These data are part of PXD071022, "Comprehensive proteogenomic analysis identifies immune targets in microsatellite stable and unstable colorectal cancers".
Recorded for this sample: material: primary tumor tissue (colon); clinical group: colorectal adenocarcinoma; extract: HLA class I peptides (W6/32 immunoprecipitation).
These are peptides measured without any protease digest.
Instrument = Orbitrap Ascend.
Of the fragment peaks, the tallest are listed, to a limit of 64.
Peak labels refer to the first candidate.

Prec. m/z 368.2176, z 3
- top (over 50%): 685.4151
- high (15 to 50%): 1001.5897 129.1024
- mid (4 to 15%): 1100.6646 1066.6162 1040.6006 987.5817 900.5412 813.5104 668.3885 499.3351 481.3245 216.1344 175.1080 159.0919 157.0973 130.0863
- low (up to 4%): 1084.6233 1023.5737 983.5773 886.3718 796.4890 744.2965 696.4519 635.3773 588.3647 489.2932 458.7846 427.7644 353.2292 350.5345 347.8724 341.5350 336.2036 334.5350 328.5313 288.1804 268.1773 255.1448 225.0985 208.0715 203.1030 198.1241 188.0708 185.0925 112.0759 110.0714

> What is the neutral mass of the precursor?
1101.631 Da, the result of (m/z minus 1.00728) times 3.

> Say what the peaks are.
{"immonium W": 159.0919, "a2": 175.1080, "b2-H2O": 185.0925, "internal SK-H2O": 198.1241, "b2": 203.1030, "internal SK": 216.1344, "y8(3+)": 334.5350, "internal PVR": 353.2292, "internal KPVR": 481.3245, "y3": 489.2932, "y4": 588.3647, "y5-NH3": 668.3885, "y5": 685.4151, "y6-NH3": 796.4890, "y6": 813.5104, "y7": 900.5412, "y8-H2O": 983.5773, "y8": 1001.5897}

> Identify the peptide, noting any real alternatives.
TTSKPVRKW (confident)